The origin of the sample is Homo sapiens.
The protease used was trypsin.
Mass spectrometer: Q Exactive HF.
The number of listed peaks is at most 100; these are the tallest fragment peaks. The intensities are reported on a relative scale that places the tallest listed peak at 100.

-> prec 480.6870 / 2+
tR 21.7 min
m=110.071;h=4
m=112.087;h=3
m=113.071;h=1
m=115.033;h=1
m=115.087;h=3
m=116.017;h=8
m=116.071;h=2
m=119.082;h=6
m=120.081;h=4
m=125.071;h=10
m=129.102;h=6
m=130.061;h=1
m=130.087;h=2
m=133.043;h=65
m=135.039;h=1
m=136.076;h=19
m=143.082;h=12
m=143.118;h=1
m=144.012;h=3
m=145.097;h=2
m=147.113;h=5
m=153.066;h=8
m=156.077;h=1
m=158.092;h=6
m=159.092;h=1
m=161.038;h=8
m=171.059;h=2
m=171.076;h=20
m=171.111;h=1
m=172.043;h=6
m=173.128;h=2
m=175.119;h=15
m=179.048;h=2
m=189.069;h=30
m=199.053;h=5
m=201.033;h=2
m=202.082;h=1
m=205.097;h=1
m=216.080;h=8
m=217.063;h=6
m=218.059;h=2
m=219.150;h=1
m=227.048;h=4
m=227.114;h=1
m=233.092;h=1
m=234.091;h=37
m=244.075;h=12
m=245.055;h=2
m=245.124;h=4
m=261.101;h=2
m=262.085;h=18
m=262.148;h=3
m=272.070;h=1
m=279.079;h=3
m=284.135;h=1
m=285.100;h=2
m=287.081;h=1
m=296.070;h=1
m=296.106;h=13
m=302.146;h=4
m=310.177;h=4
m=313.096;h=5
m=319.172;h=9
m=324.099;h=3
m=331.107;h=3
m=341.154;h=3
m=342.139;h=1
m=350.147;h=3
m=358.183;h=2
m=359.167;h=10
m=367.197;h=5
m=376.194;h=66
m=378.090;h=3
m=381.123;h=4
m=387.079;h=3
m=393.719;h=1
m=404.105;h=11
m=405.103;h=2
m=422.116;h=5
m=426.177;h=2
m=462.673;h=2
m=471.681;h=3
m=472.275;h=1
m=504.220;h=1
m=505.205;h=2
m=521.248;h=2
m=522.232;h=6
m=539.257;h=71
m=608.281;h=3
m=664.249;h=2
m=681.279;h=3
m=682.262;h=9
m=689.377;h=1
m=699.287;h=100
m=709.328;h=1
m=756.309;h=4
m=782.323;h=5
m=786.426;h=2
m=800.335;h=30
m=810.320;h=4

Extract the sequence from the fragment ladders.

The precursor at m/z 480.6870 with charge 2+ has a neutral mass of 959.359 Da.

Here is the y series, read from the C-terminus and starting from water plus a proton (19.018):
y1 175.119: +156.101 = R
y2 262.148: +87.029 = S
y3 319.172: +57.024 = G
y4 376.194: +57.022 = G
y5 539.257: +163.063 = Y
y6 699.287: +160.030 = C(+57.02)
y7 800.335: +101.048 = T
Intact peptide (MH+) less the final y ion: 160.03 = C(+57.02)

b series (read from the N-terminus; start 1.007, a proton):
b2 262.085: +261.078 = a gap that may be C(+57.02) + T, or M(+15.99) + N (this step gives no order)
b3 422.116: +160.031 = C(+57.02)

Peptide match C[+57.0215]TC[+57.0215]YGGSR; calc. mass 959.359 Da.

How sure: 99%
Fragment assignments:
  112.087 imm R-NH3
  133.043 a1+
  136.076 imm Y
  158.092 y1-NH3+
  175.119 y1+
  202.082 internal GGS
  234.091 a2+
  244.075 b2-H2O+
  245.124 y2-NH3+
  262.085 b2+
  262.148 y2+
  296.106 internal C[+57.0215]Y-CO
  302.146 y3-NH3+
  319.172 y3+
  324.099 internal C[+57.0215]Y
  350.147 y6++
  358.183 y4-H2O+
  359.167 y4-NH3+
  376.194 y4+
  381.123 internal C[+57.0215]YG
  404.105 b3-H2O+
  422.116 b3+
  471.681 prec-H2O++
  521.248 y5-H2O+
  522.232 y5-NH3+
  539.257 y5+
  681.279 y6-H2O+
  682.262 y6-NH3+
  699.287 y6+
  782.323 y7-H2O+
  800.335 y7+